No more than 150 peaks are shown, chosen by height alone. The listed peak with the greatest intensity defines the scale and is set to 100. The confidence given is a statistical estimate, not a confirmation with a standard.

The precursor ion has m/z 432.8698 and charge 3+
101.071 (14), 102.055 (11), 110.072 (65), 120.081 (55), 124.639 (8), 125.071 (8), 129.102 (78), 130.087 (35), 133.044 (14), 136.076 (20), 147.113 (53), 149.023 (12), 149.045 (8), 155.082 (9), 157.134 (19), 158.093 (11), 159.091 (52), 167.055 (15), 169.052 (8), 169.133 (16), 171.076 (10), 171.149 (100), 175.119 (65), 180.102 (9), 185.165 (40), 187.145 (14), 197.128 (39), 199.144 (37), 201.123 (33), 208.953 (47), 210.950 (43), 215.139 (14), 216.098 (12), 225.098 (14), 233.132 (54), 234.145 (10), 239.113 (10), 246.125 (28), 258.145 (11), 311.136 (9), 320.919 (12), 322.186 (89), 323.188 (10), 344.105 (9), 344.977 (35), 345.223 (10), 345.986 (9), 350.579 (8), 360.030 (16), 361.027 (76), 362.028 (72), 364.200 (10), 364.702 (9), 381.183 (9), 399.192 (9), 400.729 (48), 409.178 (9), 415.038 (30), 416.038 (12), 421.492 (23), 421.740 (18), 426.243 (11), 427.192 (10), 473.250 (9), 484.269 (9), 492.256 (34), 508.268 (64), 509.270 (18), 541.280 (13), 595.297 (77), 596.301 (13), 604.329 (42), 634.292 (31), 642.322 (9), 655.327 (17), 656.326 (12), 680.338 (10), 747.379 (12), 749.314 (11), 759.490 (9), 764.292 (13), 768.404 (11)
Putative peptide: TTHSSSTSWFR
ID confidence: secure
PTMs: none | Formula: C56H81N17O19 | Calculated monoisotopic mass: 1295.5895 Da | Matched intensity: 27% | Bonds covered: 5 of 10 | Measured neutral mass: 1295.588 Da
Peak labels:
175.119 y1 +R
322.186 y2 +F
508.268 y3 +W
595.297 y4 +S
427.192 b4
158.093 y1-NH3
246.125 y3-NH3²⁺
409.178 b4-H2O
110.072 immonium H
120.081 immonium F
159.091 immonium W
323.188 y2+i
509.270 y3+i
596.301 y4+i

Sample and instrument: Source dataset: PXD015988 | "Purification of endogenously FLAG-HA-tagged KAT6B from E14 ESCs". The sample was obtained from Mus musculus. Sample details: strain: E14 embryonic stem cells; material: nuclear extract; genotype: endogenous N-terminal FLAG-HA-tagged Kat6b; treatment: FLAG affinity purification, bait KAT6B; extract: anti-FLAG pull-down eluate, in-gel trypsin digest. The peptides result from digestion with trypsin. The instrument was Orbitrap Fusion Lumos, and the fragmentation method was HCD.